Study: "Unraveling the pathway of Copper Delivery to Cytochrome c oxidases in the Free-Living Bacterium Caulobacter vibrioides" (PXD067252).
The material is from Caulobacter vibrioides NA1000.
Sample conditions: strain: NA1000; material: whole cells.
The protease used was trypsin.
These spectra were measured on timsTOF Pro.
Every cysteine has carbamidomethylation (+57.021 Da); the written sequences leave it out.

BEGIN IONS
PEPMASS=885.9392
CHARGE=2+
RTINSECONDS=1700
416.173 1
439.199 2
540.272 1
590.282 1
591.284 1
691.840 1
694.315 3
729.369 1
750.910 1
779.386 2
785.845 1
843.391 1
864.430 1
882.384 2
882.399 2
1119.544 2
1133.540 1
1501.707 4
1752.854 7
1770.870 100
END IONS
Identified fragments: {"y5": 590.282, "y7": 882.399, "y12-NH3++": 694.315, "prec": 1770.870}
Best match: GIT(-h2o)INTAHVEYETANR
Match probability: 0.20
Other possibilities: GITINT(-h2o)AHVEYETANR [0.20]; another sequence or form [0.60]
Measured neutral mass: 1769.864 Da